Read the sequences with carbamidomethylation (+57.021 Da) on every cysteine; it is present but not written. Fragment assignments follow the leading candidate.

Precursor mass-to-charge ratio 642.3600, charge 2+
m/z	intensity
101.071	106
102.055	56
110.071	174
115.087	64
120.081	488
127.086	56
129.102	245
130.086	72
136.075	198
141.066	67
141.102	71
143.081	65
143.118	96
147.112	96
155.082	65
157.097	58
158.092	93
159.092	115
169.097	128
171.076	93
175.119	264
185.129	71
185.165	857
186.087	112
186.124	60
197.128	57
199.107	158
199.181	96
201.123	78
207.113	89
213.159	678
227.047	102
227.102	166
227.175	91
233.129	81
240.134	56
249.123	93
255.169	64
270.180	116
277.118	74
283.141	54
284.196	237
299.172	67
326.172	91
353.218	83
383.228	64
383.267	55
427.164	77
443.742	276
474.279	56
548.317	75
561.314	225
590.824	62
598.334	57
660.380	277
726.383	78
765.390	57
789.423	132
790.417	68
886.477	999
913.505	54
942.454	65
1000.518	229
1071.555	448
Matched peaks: 175.119 (y1+ +R), 474.279 (y3+ +LW), 561.314 (y4+ +S), 660.380 (y5+ +V), 789.423 (y6+ +E), 886.477 (y7+ +P), 443.742 (y7++), 1000.518 (y8+ +N), 1071.555 (y9+ +A), 213.159 (b2+ +VL), 284.196 (b3+ +A), 158.092 (y1-NH3+), 185.165 (a2+), 185.129 (internal LA), 186.087 (internal AN), 199.107 (internal PE-CO), 201.123 (internal SL), 227.102 (internal PE), 283.141 (internal ANP), 299.172 (internal LAN), 326.172 (internal PEV), 102.055 (imm(E)), 159.092 (imm(W))
Leading candidate: VLANPEVSLWR
Assignment confidence: 99%
Molecular formula: C59H94N16O16 | Monoisotopic mass: 1282.7034 Da | Precursor mass error: +1.6 ppm | Explained intensity: 59% | Bonds covered: 8 of 10 | Protein match: Midasin (MDN1, Q9NU22) | Location: 236-246 | Organism: Homo sapiens | Measured neutral mass: 1282.705 Da | Residues whose order the peaks leave open: V1-L2, L9-W10

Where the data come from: Organism: Homo sapiens. Sample conditions: run type: fraction series; strain: MHCC97H; material: cells; health: hepatocellular carcinoma; method: Q Exactive, data-dependent LC-MS/MS. Fragmentation method: HCD.